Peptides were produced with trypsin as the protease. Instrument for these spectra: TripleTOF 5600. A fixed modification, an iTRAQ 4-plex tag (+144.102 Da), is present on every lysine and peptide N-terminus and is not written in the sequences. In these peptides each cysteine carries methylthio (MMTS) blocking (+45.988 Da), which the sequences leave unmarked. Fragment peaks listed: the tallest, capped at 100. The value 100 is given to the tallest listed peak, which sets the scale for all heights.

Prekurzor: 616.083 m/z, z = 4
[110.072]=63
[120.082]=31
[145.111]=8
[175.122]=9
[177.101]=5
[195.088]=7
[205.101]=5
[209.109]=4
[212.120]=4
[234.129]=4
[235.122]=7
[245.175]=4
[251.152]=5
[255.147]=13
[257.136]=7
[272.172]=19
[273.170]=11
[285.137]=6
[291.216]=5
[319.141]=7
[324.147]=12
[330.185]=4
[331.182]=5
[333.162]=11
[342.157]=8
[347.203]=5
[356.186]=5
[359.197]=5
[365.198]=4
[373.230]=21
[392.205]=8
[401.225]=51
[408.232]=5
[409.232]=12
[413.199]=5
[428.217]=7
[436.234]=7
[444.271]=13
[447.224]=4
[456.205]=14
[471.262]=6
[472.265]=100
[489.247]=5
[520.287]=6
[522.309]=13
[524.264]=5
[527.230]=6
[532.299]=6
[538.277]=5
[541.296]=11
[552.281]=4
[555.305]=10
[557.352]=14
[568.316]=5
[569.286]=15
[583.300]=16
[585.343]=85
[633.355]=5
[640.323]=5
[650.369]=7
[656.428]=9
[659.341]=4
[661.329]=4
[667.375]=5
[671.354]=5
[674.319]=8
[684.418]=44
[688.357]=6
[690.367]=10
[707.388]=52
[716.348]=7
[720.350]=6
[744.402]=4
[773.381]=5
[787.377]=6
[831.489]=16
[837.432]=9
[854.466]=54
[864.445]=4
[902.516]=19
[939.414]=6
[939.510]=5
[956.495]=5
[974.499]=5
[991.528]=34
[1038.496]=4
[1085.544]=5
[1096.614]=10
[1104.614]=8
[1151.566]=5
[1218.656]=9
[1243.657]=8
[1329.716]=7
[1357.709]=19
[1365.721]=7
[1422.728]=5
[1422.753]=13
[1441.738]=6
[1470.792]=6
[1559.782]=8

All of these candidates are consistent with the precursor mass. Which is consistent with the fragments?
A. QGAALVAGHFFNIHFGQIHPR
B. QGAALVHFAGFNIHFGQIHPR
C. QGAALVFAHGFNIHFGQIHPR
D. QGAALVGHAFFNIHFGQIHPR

Chosen: C (QGAALVFAHGFNIHFGQIHPR).

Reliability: confident
Fragment matches: y1+ +R = 175.122 | y2+ +P = 272.172 | y3+ +H = 409.232 | y4+ +I = 522.309 | y5+ +Q = 650.369 | y6+ +G = 707.388 | y7+ +F = 854.466 | y8+ +H = 991.528 | y8+++ = 331.182 | y9+ +I = 1104.614 | y10+ +N = 1218.656 | y11+ +F = 1365.721 | y12+ +G = 1422.728 | y13+ +H = 1559.782 | b1+ +Q = 273.170 | b2+ +G = 330.185 | b3+ +A = 401.225 | b4+ +A = 472.265 | b5+ +L = 585.343 | b6+ +V = 684.418 | b7+ +F = 831.489 | b8+ +A = 902.516 | b9++ +H = 520.287 | b10+ +G = 1096.614 | b11+ +F = 1243.657 | b12+ +N = 1357.709 | b13+ +I = 1470.792 | y2-NH3+ = 255.147 | y3-NH3+ = 392.205 | y5-NH3+ = 633.355 | y6-NH3+ = 690.367 | y7-NH3+ = 837.432 | y8-NH3+ = 974.499 | b5-NH3+ = 568.316 | a1+ = 245.175 | a3+ = 373.230 | a4+ = 444.271 | a5+ = 557.352 | a12+ = 1329.716 | int(HG) = 195.088 | int(IH) = 251.152 | int(GFN) = 319.141 | int(HGF) = 342.157 | imm. H = 110.072 | imm. F = 120.082 | cleaved tag = 145.111